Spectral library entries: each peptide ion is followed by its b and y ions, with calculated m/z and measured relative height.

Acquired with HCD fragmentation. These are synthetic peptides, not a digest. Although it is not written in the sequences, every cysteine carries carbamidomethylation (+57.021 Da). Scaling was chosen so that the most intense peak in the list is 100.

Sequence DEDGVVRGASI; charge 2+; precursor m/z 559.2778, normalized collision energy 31
132.102(19) [y1]
219.134(35) [y2]
245.077(63) [b2]
360.104(17) [b3]
417.125(22) [b4]
503.294(27) [y5]
516.194(7) [b5]
602.362(92) [y6]
701.430(12) [y7]
758.452(62) [y8]
771.363(7) [b7]
828.385(4) [b8]
873.479(100) [y9]
899.422(19) [b9]
986.454(15) [b10]

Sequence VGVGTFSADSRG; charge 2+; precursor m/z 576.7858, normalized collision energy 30
157.097(21) [b2]
256.166(15) [b3]
313.187(8) [b4]
319.172(31) [y3]
505.237(16) [y5]
592.269(62) [y6]
739.337(50) [y7]
840.385(30) [y8]
897.406(100) [y9]
996.474(9) [y10]
1053.496(23) [y11]

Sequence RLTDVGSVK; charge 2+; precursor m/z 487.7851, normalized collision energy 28
147.113(76) [y1]
246.181(21) [y2]
293.171(2) [b5^2]
321.682(4) [b6^2]
333.213(7) [y3]
365.198(7) [b7^2]
371.240(2) [b3]
390.235(9) [y4]
414.732(1) [b8^2]
486.267(100) [b4]
489.303(75) [y5]
585.336(12) [b5]
604.330(2) [y6]
642.357(24) [b6]
705.378(3) [y7]
729.389(72) [b7]
818.462(5) [y8]
828.457(67) [b8]

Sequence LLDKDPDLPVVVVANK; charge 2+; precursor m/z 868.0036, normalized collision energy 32
147.113(13) [y1]
227.175(14) [b2]
261.156(19) [y2]
332.193(28) [y3]
342.202(15) [b3]
431.261(28) [y4]
470.297(23) [b4]
504.274(15) [b9^2]
530.330(20) [y5]
553.808(16) [b10^2]
585.324(73) [b5]
603.342(15) [b11^2]
629.398(13) [y6]
652.877(5) [b12^2]
682.377(53) [b6]
697.406(14) [y13^2]
728.466(3) [y7]
754.920(14) [y14^2]
797.404(7) [b7]
811.462(4) [y15^2]
825.519(38) [y8]
910.488(23) [b8]
1053.630(6) [y10]
1106.609(13) [b10]
1150.683(100) [y11]
1205.678(12) [b11]
1265.710(27) [y12]
1304.746(6) [b12]
1403.814(5) [b13]
1508.832(6) [y14]

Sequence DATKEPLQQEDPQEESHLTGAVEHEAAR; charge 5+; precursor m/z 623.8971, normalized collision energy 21
187.071(36) [b2]
288.119(9) [b3]
321.658(9) [b6^2]
378.200(6) [b7^2]
442.230(27) [b8^2]
506.259(15) [b9^2]
545.257(12) [b5]
570.780(12) [b10^2]
588.615(6) [y16^3]
620.966(100) [y17^3]
628.294(6) [b11^2]
642.309(18) [b6]
659.308(91) [y18^3]
689.347(3) [y13^2]
702.323(70) [y19^3]
712.337(6) [y6]
745.009(67) [y20^3]
745.345(88) [b20^3]
753.868(6) [y14^2]
755.393(39) [b7]
787.695(12) [y21^3]
818.390(6) [y15^2]
883.452(15) [b8]
930.945(9) [y17^2]
988.459(6) [y18^2]

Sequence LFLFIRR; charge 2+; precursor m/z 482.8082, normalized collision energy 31
175.119(94) [y1]
261.160(100) [b2]
296.190(10) [y4^2]
331.220(9) [y2]
352.732(49) [y5^2]
374.244(24) [b3]
426.266(77) [y6^2]
444.304(16) [y3]
521.312(7) [b4]
591.373(41) [y4]
704.457(49) [y5]
851.525(16) [y6]